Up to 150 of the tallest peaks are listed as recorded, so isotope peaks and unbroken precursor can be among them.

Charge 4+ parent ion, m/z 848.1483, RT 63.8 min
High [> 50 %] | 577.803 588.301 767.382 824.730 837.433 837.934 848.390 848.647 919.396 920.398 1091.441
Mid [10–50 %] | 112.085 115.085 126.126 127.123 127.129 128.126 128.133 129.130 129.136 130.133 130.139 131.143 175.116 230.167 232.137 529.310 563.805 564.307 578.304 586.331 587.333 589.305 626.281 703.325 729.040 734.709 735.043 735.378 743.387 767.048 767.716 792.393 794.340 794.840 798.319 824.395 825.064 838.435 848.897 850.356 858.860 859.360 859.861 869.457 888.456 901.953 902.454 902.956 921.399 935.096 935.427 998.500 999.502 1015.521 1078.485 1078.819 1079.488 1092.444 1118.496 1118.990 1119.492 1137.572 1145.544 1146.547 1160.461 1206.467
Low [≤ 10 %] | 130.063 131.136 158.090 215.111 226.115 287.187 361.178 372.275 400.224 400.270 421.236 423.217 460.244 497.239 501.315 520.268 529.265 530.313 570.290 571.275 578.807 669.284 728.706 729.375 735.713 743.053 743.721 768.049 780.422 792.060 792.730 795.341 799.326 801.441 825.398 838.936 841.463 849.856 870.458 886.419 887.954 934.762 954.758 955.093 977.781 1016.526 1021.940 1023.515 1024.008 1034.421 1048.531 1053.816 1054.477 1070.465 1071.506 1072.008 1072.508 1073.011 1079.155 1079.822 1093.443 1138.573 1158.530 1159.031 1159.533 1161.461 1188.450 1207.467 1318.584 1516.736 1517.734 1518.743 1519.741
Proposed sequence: [TMT6plex]-GLEGPWERPPPLDEPQRDGN[Deamidated]SEDQVEGR
Conf.: 99%
Other possibilities: -
PTMs: a TMT 6/10/11-plex tag on the N-terminus and deamidation on N20; Calculated monoisotopic mass: 3388.6123 Da; Mass error: -14.2 ppm; Explained intensity: 71%; Bond coverage: 19 of 27; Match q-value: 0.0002; Observed mass: 3388.564 Da; Stretches of unproven order: P5-W6, P9-D13, P15-R17, S21-E22
Peak assignments: 175.12 y1, 232.14 y2, 361.18 y3, 460.24 y4, 588.30 y5, 703.33 y6, 919.40 y8, 1034.42 y9, 1091.44 y10, 1206.47 y11, 794.34 y14^2+, 858.86 y15^2+, 1118.50 y20^2+, 287.19 b1, 400.27 b2, 529.31 b3, 586.33 b4, 869.46 b6, 998.50 b7, 577.80 b8^2+, 837.43 b13^2+, 901.95 b14^2+, 728.71 b17^3+, 767.05 b18^3+, 824.40 b20^3+, 934.76 b23^3+, 158.09 y1-17, 215.11 y2-17, 570.29 y5-18, 571.28 y5-17, 1188.45 y11-18, 849.86 y15-18^2+, 850.36 y15-17^2+, 1137.57 b8-17, 372.28 a2, 501.32 a3, 841.46 a6, 226.12 internal-PQ, 423.22 internal-PPLD, 497.24 internal-PQRD, 520.27 internal-PPPLD, 669.28 internal-PQRDGN[Deamidated], 112.09 immonium R-17, 230.17 whole tag, 126.13 reporter, 127.12 reporter, 127.13 reporter, 128.13 reporter, 128.13 reporter, 129.13 reporter, 129.14 reporter, 130.13 reporter, 130.14 reporter, 131.14 reporter, 131.14 reporter, 530.31 b3 M+1, 578.30 b8^2+ M+1, 578.81 b8^2+ M+2, 587.33 b4 M+1, 589.31 y5 M+1, 729.04 b17^3+ M+1, 729.38 b17^3+ M+2, 767.38 b18^3+ M+1, 767.72 b18^3+ M+2, 768.05 b18^3+ M+3, 794.84 y14^2+ M+1, 795.34 y14^2+ M+2, 824.73 b20^3+ M+1, 825.06 b20^3+ M+2, 825.40 b20^3+ M+3, 837.93 b13^2+ M+1, 838.44 b13^2+ M+2, 838.94 b13^2+ M+3, 859.36 y15^2+ M+1, 859.86 y15^2+ M+2, 870.46 b6 M+1, 902.45 b14^2+ M+1, 902.96 b14^2+ M+2, 920.40 y8 M+1, 921.40 y8 M+2, 935.10 b23^3+ M+1, 935.43 b23^3+ M+2, 999.50 b7 M+1, 1092.44 y10 M+1, 1093.44 y10 M+2, 1118.99 y20^2+ M+1, 1119.49 y20^2+ M+2, 1138.57 b8-17 M+1, 1207.47 y11 M+1

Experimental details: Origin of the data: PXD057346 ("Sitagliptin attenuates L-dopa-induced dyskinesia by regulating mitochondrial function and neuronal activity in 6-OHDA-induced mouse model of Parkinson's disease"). The sample was prepared from Mus musculus. Sample conditions: run type: fraction series; material: striatum; mixed conditions: vehicle + L-dopa and sitagliptin + L-dopa; fraction: fraction 01. Peptides were generated by digestion with trypsin. Recorded with HCD fragmentation (instrument: Orbitrap Exploris 240).